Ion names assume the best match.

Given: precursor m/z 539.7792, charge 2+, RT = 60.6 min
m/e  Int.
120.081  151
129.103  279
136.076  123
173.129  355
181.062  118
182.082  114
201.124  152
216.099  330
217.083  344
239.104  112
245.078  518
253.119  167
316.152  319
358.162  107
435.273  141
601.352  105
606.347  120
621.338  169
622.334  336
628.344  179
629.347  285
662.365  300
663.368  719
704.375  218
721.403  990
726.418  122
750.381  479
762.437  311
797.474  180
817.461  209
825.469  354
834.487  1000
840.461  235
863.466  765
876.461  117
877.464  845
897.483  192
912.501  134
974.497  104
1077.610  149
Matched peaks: Y immonium (136.076), y1 (182.082), a2 (217.083), y2 (239.104), b2 (245.078), b3 (358.162), y5 (622.334), y6-NH3 (704.375), y6 (721.403), b6 (726.418), y7-NH3 (817.461), y7 (834.487), b7 (840.461), b8 (897.483)
Sequence: DEIVRINGY, very strong
Mods: none
Bonds covered: 6 of 8
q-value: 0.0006
Protein's organism: Homo sapiens
Neutral mass: 1077.544 Da
Residues the ladder does not order: D1-E2, R5-I6

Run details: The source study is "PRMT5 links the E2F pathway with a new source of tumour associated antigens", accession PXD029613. Sample species: Homo sapiens. Immunopeptidomics of HLA class I peptides from HCT116 colon cancer cells treated with the PRMT5 inhibitor T1-44 or DMSO vehicle. The aim is to find retained-intron-derived peptides presented on MHC class I after PRMT5 inhibition. Digestion enzyme: none used. Measurements were performed with Orbitrap Fusion Lumos as the instrument.